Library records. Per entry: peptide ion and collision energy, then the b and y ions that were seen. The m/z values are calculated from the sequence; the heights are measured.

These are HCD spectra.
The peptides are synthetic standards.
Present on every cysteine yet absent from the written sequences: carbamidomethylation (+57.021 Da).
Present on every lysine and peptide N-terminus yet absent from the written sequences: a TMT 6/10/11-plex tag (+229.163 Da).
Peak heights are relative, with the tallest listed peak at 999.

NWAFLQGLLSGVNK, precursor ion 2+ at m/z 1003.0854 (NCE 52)
[344.213, 999] "b1"
[376.276, 100] "y1"
[490.319, 60] "y2"
[530.292, 380] "b2"
[601.330, 310] "b3"
[646.409, 10] "y4"
[733.441, 20] "y5"
[748.398, 90] "b4"
[861.482, 20] "b5"
[989.541, 10] "b6"

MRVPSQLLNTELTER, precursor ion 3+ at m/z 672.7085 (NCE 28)
[175.119, 999] "y1"
[203.108, 32] "y3^2+"
[259.160, 177] "b2^2+"
[304.162, 64] "y2"
[308.694, 161] "b3^2+"
[361.211, 16] "b1"
[400.736, 161] "b5^2+"
[405.209, 113] "y3"
[431.717, 16] "y7^2+"
[464.765, 435] "b6^2+"
[488.259, 16] "y8^2+"
[517.312, 32] "b2"
[518.293, 516] "y4"
[521.307, 725] "b7^2+"
[577.849, 935] "b8^2+"
[634.871, 467] "b9^2+"
[647.336, 177] "y5"
[685.395, 258] "b10^2+"
[748.384, 193] "y6"
[749.916, 838] "b11^2+"
[750.407, 483] "y13^2+"
[806.458, 274] "b12^2+"
[856.982, 129] "b13^2+"
[862.427, 387] "y7"
[921.503, 387] "b14^2+"
[928.524, 32] "b6"
[975.511, 161] "y8"
[1041.608, 32] "b7"

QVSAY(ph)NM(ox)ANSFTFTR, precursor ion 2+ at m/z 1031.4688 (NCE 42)
[175.119, 390] "y1"
[276.167, 90] "y2"
[358.229, 999] "b1"
[423.235, 130] "y3"
[457.297, 380] "b2"
[524.283, 80] "y4"
[544.329, 270] "b3"
[615.366, 170] "b4"
[671.351, 100] "y5"
[758.383, 60] "y6"
[858.396, 120] "b5"
[872.426, 80] "y7"
[943.463, 130] "y8"
[972.439, 130] "b6"

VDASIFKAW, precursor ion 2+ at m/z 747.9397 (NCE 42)
[205.097, 10] "y1"
[329.239, 320] "b1"
[444.266, 999] "b2"
[515.303, 330] "b3"
[602.335, 859] "b4"
[610.376, 220] "b7^2+"
[633.392, 200] "y3"
[645.895, 60] "b8^2+"
[715.419, 390] "b5"
[780.461, 200] "y4"
[862.487, 240] "b6"
[893.545, 60] "y5"
[980.577, 80] "y6"
[1051.614, 100] "y7"
[1166.641, 70] "y8"

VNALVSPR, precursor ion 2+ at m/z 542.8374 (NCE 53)
[175.119, 509] "y1"
[272.172, 330] "y2"
[329.239, 380] "b1"
[359.204, 130] "y3"
[443.282, 969] "b2"
[458.272, 60] "y4"
[514.319, 999] "b3"
[571.356, 30] "y5"
[627.403, 300] "b4"
[642.393, 30] "y6"
[726.471, 30] "b5"
[756.436, 30] "y7"

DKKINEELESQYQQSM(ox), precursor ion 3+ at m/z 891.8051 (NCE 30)
[166.053, 649] "y1"
[253.085, 929] "y2"
[345.197, 150] "b1"
[381.144, 160] "y3"
[509.202, 50] "y4"
[530.360, 60] "b3^2+"
[586.902, 80] "b4^2+"
[643.924, 100] "b5^2+"
[672.266, 30] "y5"
[702.455, 20] "b2"
[708.445, 170] "b6^2+"
[772.966, 509] "b7^2+"
[829.508, 380] "b8^2+"
[894.030, 749] "b9^2+"
[937.546, 450] "b10^2+"
[1001.575, 999] "b11^2+"
[1059.713, 10] "b3"
[1083.106, 450] "b12^2+"
[1147.136, 410] "b13^2+"
[1172.797, 20] "b4"
[1211.165, 130] "b14^2+"
[1254.681, 20] "b15^2+"
[1415.883, 10] "b6"
[1544.925, 10] "b7"
[1658.009, 10] "b8"

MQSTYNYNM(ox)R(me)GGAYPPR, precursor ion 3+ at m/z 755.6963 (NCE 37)
[175.119, 999] "y1"
[272.172, 220] "y2"
[361.211, 949] "b1"
[369.224, 789] "y3"
[444.246, 270] "y8^2+"
[489.269, 649] "b2"
[532.288, 290] "y4"
[576.301, 490] "b3"
[603.325, 90] "y5"
[660.346, 260] "y6"
[677.349, 999] "b4"
[713.338, 160] "y12^2+"
[717.368, 989] "y7"
[840.412, 450] "b5"
[867.401, 210] "b13^2+"
[948.932, 160] "b14^2+"
[954.455, 999] "b6"
[1045.985, 130] "b16^2+"
[1117.519, 250] "b7"
[1231.562, 240] "b8"

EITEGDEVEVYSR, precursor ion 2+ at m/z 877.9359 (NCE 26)
[175.119, 343] "y1"
[262.151, 89] "y2"
[359.213, 954] "b1"
[425.214, 164] "y3"
[472.297, 552] "b2"
[524.283, 581] "y4"
[573.345, 209] "b3"
[653.325, 89] "y5"
[702.387, 418] "b4"
[752.394, 268] "y6"
[759.409, 89] "b5"
[874.436, 954] "b6"
[881.436, 999] "y7"
[996.463, 89] "y8"
[1003.478, 537] "b7"
[1053.485, 671] "y9"
[1102.547, 253] "b8"
[1182.527, 239] "y10"
[1231.589, 745] "b9"
[1283.575, 597] "y11"
[1330.658, 403] "b10"
[1396.659, 656] "y12"